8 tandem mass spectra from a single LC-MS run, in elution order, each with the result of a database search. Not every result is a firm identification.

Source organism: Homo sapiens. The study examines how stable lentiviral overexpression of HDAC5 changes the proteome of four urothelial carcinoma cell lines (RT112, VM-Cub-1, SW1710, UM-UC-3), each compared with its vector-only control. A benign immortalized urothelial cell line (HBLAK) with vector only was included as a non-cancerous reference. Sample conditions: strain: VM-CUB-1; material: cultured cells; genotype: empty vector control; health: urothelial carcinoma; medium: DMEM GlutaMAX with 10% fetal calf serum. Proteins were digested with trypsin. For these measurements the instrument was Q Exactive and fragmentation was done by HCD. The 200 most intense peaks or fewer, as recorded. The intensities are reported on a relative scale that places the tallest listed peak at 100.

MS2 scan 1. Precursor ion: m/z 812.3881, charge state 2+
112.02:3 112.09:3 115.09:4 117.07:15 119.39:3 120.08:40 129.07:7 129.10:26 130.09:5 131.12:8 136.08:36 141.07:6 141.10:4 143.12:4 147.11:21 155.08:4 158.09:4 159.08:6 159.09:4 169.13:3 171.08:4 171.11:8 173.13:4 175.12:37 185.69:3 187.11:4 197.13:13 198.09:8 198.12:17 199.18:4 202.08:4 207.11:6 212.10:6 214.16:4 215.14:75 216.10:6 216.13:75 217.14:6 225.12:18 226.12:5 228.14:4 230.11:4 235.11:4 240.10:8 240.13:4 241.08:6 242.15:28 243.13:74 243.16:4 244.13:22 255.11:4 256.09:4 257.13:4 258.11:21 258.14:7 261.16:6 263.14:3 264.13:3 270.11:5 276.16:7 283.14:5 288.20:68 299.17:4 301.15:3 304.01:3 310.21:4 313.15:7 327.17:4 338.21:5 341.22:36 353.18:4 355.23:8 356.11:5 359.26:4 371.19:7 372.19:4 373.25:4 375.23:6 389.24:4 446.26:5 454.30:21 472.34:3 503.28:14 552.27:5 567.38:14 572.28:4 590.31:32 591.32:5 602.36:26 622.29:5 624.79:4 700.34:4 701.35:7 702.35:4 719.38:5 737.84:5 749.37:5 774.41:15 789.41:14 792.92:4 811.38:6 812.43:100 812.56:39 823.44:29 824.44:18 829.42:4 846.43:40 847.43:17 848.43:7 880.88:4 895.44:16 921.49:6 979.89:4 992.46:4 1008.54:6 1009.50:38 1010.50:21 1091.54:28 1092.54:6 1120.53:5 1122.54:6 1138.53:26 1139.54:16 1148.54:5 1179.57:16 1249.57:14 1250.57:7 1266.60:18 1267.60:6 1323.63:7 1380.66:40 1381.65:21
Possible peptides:
  [Carbamidomethyl]-SVGGSGGGSFGDNLVTR - favoured
Peak labels: 216.13: a2 | 120.08: imm. F | 1380.66: y15 | 175.12: y1 | 602.36: y5 | 244.13: b2 | 1381.65: y15 isotope | 1266.60: y13 | 1179.57: y12 | 117.07: a1 | 774.41: y7 | 1249.57: y13-NH3 | 1250.57: y13-NH3 isotope | 276.16: y2 | 1323.63: y14 | 1122.54: y11 | 1267.60: y13 isotope | 921.49: y8 | 217.14: a2 isotope | 375.23: y3 | 226.12: b2-H2O | 283.14: b3-H2O | 624.79: y13-H2O++ | 202.08: GGS internal | 158.09: y1-NH3 | 112.09: imm. R-NH3 | 301.15: b3

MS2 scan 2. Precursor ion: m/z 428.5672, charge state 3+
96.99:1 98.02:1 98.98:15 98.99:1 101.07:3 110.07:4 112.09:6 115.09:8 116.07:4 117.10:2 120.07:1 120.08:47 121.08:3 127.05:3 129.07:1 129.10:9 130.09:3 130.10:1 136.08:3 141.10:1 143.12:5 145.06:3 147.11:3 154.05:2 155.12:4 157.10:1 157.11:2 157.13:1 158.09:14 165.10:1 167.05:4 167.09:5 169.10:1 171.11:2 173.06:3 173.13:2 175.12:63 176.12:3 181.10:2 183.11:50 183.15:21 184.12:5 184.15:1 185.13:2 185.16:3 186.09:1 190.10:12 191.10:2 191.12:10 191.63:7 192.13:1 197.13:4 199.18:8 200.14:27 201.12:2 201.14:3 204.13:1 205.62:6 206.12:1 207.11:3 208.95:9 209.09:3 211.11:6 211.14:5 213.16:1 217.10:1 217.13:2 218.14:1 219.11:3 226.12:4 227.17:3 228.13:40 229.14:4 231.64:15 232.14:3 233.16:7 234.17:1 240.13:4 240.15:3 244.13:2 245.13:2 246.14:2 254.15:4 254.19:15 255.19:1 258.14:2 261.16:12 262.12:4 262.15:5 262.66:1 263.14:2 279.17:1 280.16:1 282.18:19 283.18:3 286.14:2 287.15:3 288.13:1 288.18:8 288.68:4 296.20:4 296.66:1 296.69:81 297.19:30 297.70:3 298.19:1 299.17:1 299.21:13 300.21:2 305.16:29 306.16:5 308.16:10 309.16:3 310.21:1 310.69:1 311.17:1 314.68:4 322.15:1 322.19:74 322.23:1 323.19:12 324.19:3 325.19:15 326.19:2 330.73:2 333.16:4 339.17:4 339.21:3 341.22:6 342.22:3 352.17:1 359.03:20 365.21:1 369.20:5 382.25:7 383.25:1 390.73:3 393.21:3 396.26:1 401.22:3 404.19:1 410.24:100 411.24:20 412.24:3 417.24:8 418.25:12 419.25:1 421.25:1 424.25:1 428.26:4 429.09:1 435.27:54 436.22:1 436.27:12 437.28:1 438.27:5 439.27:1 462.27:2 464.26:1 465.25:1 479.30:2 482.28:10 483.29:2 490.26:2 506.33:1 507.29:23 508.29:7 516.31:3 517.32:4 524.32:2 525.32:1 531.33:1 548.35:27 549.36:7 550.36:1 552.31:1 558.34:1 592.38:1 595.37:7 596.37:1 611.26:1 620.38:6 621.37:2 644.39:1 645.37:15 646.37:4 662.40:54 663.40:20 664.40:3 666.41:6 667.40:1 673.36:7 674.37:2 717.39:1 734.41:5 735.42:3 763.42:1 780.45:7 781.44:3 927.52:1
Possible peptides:
  DGLAFNALIH[Carbamidomethyl]R - favoured
Peak labels: 175.12: y1 | 120.08: imm. F | 158.09: y1-NH3 | 482.28: y3 | 780.45: y6 | 595.37: y4 | 666.41: y5 | 112.09: imm. R-NH3 | 369.20: y2 | 110.07: imm. H | 339.17: b4-H2O | 121.08: imm. F isotope | 145.06: a2 | 390.73: y6++ | 173.06: b2 | 176.12: y1 isotope | 157.11: y1-H2O | 286.14: b3 | 258.14: a3 | 483.29: y3 isotope | 596.37: y4 isotope | 464.26: y7++ | 763.42: y6-NH3 | 352.17: y2-NH3 | 927.52: y7 | 465.25: y3-NH3

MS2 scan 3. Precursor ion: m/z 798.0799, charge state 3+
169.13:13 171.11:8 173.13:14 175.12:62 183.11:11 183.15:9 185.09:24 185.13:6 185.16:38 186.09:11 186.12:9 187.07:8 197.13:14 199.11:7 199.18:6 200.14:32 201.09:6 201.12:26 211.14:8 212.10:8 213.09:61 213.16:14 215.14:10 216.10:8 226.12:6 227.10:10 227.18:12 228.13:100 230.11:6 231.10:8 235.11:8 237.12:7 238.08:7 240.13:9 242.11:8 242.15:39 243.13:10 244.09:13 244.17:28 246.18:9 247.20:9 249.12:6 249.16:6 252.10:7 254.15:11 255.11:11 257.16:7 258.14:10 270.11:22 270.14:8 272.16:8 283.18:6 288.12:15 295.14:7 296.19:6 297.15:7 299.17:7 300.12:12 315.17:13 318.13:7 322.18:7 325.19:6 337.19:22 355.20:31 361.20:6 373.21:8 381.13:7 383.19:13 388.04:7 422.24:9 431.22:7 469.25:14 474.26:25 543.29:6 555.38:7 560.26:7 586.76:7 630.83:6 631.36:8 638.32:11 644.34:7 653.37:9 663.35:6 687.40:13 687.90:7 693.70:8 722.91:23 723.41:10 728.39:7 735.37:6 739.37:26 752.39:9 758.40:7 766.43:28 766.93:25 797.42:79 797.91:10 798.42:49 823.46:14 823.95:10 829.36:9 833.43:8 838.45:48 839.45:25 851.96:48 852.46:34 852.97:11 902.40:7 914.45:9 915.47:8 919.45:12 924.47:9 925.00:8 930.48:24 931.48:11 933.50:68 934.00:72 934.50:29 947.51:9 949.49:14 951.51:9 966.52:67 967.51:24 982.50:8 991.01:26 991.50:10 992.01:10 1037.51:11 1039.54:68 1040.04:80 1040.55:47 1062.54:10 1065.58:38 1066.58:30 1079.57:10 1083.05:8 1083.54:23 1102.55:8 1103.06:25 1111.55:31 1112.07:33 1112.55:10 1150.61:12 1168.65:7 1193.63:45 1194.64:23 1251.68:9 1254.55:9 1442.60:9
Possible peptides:
  [Carbamidomethyl]-LGSPDYGNSALLSLPGYRPTTR - probable
Peak labels: 228.13: b2 | 1040.04: y19++ isotope | 934.00: y17++ isotope | 933.50: y17++ | 1039.54: y19++ | 175.12: y1 | 851.96: y16++ | 852.46: y16++ isotope | 200.14: a2 | 1111.55: y21++ | 355.20: SLPG internal | 934.50: y17++ 2nd isotope | 766.43: y14++ | 991.01: y18++ | 474.26: y4 | 1103.06: y21-NH3++ | 766.93: y14++ isotope | 930.48: y8-NH3 | 722.91: y13++ | 823.46: y15++ | 315.17: b3 | 687.40: y12++ | 300.12: SPD internal | 931.48: y8-NH3 isotope | 852.97: y16++ 2nd isotope | 254.15: SAL-H2O internal | 723.41: y13++ isotope | 947.51: y8 | 171.11: b1 | 1102.55: y21-H2O++ | 1083.05: y20++ | 982.50: y18-NH3++ | 242.11: GSP internal | 272.16: SAL internal | 833.43: y7-NH3 | 687.90: y12++ isotope | 297.15: b3-H2O

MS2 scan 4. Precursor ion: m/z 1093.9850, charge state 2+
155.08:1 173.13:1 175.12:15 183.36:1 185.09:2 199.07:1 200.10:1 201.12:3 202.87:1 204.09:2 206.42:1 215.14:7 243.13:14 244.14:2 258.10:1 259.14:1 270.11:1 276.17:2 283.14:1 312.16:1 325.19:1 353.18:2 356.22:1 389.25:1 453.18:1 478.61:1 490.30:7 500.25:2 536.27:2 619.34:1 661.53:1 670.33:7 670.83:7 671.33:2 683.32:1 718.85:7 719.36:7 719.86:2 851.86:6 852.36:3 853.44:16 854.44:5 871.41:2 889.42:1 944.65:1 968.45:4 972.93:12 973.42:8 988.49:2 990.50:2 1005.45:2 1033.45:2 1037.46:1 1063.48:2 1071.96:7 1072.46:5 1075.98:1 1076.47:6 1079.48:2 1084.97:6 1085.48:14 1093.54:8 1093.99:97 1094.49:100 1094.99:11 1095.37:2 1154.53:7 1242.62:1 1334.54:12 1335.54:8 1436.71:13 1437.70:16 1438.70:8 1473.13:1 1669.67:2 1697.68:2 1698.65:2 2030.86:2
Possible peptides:
  IEIESFYEGEDFSETLTR, carrying a sodium ion in place of a proton (+21.982 Da) at an undetermined site - probable
Peak labels: 1094.49: precursor++ isotope | 1093.99: precursor++ | 853.44: y7 | 175.12: y1 | 1085.48: precursor-NH3++ | 243.13: b2 | 1334.54: b11 | 972.93: y16++ | 1094.99: precursor++ 2nd isotope | 973.42: y16++ isotope | 1335.54: b11 isotope | 719.36: b6 | 215.14: a2 | 1154.53: y10 | 490.30: y4 | 1084.97: precursor-H2O++ | 851.86: y14++ | 968.45: y8 | 852.36: y14++ isotope | 1697.68: b14 | 1669.67: a14 | 276.17: y2 | 1005.45: a8 | 1033.45: b8 | 244.14: b2 isotope | 1037.46: y17++ | 389.25: y3 | 259.14: y2-NH3 | 356.22: b3 | 619.34: y5

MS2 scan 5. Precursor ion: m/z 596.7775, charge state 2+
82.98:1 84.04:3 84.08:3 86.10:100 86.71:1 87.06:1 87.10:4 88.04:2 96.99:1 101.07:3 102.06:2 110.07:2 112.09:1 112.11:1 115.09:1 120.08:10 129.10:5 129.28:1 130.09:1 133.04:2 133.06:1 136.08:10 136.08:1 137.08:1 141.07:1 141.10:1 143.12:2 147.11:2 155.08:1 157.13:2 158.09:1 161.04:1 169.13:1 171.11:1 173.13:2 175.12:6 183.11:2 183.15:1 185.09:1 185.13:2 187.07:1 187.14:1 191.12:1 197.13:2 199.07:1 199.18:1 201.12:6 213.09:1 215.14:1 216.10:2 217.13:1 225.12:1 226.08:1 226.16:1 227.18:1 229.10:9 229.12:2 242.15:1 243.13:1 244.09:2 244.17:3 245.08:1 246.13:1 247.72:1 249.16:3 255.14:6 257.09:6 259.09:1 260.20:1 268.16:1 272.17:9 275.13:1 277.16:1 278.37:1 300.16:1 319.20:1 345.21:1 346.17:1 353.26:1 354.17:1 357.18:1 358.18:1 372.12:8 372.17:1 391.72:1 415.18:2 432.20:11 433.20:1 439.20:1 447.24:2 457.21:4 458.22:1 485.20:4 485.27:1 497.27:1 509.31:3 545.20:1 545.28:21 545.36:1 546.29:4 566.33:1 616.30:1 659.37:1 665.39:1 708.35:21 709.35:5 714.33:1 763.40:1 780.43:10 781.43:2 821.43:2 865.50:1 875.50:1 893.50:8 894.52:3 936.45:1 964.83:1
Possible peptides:
  C[Pyro-carbamidomethyl]LDLYLC[Carbamidomethyl]PR - favoured
Peak labels: 86.10: imm. L/I | 708.35: y5 | 545.28: y4 | 432.20: y3 | 136.08: imm. Y | 272.17: y2 | 229.10: a2 | 372.12: b3 | 255.14: y2-NH3 | 175.12: y1 | 201.12: LD-CO internal | 257.09: b2 | 709.35: y5 isotope | 546.29: y4 isotope | 87.10: imm. L/I isotope | 485.20: b4 | 457.21: a4 | 249.16: LY-CO internal | 133.04: imm. C(cam) | 88.04: imm. D | 415.18: y3-NH3 | 229.12: LD internal | 821.43: y6 | 277.16: LY internal | 112.09: imm. R-NH3 | 433.20: y3 isotope | 137.08: imm. Y isotope | 158.09: y1-NH3 | 936.45: y7 | 458.22: a4 isotope

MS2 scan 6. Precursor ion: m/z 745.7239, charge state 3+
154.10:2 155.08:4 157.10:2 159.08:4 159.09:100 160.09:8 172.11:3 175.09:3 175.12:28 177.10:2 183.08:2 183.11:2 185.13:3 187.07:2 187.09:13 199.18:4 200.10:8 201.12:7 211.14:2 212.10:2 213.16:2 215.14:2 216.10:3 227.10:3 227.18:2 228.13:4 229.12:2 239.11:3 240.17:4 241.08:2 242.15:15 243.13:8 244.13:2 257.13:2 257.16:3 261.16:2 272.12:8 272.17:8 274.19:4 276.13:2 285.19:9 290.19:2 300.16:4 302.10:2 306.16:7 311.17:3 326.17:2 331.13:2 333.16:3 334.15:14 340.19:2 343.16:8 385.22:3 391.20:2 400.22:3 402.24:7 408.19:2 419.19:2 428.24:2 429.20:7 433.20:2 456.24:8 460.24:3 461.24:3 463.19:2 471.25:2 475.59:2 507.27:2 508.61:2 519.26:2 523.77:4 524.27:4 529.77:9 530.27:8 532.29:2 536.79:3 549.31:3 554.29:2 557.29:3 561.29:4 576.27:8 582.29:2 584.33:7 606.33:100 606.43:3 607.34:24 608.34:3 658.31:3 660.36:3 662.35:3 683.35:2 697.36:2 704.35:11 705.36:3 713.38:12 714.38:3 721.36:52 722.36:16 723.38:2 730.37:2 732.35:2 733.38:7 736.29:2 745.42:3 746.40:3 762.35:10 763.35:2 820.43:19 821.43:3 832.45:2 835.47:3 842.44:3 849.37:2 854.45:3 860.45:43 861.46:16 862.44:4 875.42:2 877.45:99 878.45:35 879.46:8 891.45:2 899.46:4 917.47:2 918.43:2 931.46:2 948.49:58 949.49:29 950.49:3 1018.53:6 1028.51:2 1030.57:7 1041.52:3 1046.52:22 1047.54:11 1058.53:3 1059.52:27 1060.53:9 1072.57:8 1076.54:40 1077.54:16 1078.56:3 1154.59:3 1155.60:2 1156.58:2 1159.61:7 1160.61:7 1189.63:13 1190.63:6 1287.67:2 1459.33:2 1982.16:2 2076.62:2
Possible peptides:
  [Carbamidomethyl]-VKDALEFWLQAGVDGFQVR - favoured
  VK[Carbamidomethyl]DALEFWLQAGVDGFQVR - outside chance
Peak labels, assuming the first: 606.33: y5 | 159.09: imm. W | 877.45: y8 | 948.49: y9 | 721.36: y6 | 860.45: b7 | 1076.54: y10 | 878.45: y8 isotope | 949.49: y9 isotope | 175.12: y1 | 1059.52: y10-NH3 | 607.34: y5 isotope | 1046.52: b8 | 820.43: y7 | 1077.54: y10 isotope | 722.36: y6 isotope | 861.46: b7 isotope | 242.15: LQ internal | 334.15: FW internal | 1189.63: y11 | 713.38: b6 | 1060.53: y10-NH3 isotope | 529.77: y10-H2O++ | 285.19: b2 | 530.27: y10-H2O++ isotope | 272.12: GVD internal | 343.16: AGVD internal | 879.46: y8 2nd isotope | 160.09: imm. W isotope | 243.13: LE internal | 200.10: QA internal | 1159.61: b9 | 306.16: FW-CO internal | 429.20: DALE internal | 584.33: b5 | 402.24: y3 | 1160.61: b9 isotope | 1190.63: y11 isotope | 1018.53: a8 | 228.13: QV internal | 274.19: y2 | 523.77: b8++ | 300.16: DAL internal | 524.27: b8++ isotope | 159.08: DA-CO internal | 1058.53: y10-H2O | 549.31: y4 | 821.43: y7 isotope | 842.44: b7-H2O | 257.16: y2-NH3 | 608.34: y5 2nd isotope | 333.16: GFQ internal | 400.22: b3 | 185.13: AL internal | 385.22: y3-NH3 | 172.11: QA-CO internal | 461.24: ALEF internal | 950.49: y9 2nd isotope | 931.46: y9-NH3 | 1028.51: b8-H2O | 187.07: DA internal | 276.13: FQ internal | 471.25: b4 | 157.10: b1 | 215.14: LE-CO internal | 1287.67: b10 | 419.19: VDGF internal | 532.29: y4-NH3 | 257.13: QAG internal

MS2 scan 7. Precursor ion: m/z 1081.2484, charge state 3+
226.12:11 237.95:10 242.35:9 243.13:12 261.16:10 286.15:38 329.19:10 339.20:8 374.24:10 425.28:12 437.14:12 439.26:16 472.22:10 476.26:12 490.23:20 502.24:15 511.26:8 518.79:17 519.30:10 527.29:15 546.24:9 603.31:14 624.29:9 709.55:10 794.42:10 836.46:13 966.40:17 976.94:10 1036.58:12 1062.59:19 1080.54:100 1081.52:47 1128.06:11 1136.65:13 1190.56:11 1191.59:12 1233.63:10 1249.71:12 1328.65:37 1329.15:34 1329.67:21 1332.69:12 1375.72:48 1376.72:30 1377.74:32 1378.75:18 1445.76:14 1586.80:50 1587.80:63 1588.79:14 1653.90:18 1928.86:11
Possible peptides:
  NKGVQPLLDAVLEYLPNPSEVQNYAILNK via the M+2 peak - favoured
  NKGVQPLLDAVLEYLPN[Deamidated]PSEVQNYAILNK via the M+1 peak - outside chance
Peak labels, assuming the first: 1587.80: y14 isotope | 1586.80: y14 | 1375.72: y12 | 1377.74: y12 2nd isotope | 1376.72: y12 isotope | 1062.59: y9 | 1653.90: b15 | 518.79: b10++ | 439.26: PLLD internal | 527.29: b5 | 1588.79: y14 2nd isotope | 1332.69: b24-H2O++ | 1036.58: b10 | 226.12: b2-NH3 | 519.30: b10++ isotope | 261.16: y2 | 374.24: y3 | 339.20: QPL internal

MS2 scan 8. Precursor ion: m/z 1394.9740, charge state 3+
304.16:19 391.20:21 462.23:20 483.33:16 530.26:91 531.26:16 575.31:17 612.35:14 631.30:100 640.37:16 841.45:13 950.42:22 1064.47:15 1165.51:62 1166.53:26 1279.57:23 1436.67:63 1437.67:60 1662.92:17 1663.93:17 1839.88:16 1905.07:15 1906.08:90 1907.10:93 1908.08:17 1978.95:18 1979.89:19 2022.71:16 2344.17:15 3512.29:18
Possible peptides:
  VYQAIEEADFFAIDGEFSGISDGPSVSALTNGFDTPEER via the M+2 peak - probable
Peak labels: 631.30: y5 | 530.26: y4 | 1436.67: y13 | 1165.51: y10 | 1437.67: y13 isotope | 1166.53: b10 | 950.42: y8 | 391.20: b3 | 462.23: b4 | 304.16: y2 | 575.31: b5 | 531.26: y4 isotope | 1064.47: y9